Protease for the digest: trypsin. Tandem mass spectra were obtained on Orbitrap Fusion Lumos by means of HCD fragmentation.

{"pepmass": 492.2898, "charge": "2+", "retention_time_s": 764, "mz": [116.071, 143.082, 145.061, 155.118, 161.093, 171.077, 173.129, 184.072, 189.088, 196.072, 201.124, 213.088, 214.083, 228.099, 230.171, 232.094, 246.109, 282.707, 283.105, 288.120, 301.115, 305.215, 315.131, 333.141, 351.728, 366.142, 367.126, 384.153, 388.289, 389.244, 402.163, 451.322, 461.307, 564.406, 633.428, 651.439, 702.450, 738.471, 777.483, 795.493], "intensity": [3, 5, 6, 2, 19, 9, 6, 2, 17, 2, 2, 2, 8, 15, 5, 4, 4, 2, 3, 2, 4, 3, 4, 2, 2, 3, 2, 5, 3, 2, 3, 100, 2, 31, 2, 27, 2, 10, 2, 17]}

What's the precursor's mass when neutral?
982.565 Da, calculated as (m/z − 1.00728) × 2.

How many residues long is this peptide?
Its length is 7 residues.

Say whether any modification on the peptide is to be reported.
Yes - a TMTpro tag on K7.

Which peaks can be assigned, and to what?
y1 451.322
y2 564.406
y3 651.439
y4 738.471
y5 795.493
b2 189.088
b3 246.109
b4 333.141
y3-H2O 633.428
y5-H2O 777.483
y5-H2O 2+ 389.244
b2-H2O 171.077
b3-H2O 228.099
b4-H2O 315.131
b5-H2O 402.163
a2 161.093
internal SG 145.061
internal SI-CO 173.129
internal SI 201.124
internal SGS-H2O 214.083
internal SGS 232.094
intact tag 305.215

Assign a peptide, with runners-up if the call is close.
TSGSSIK[+304.2071]
P(correct): 99%
Other candidates: none found

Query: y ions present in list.
y1, y2, y3, y4 and y5.

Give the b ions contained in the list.
b2, b3 and b4.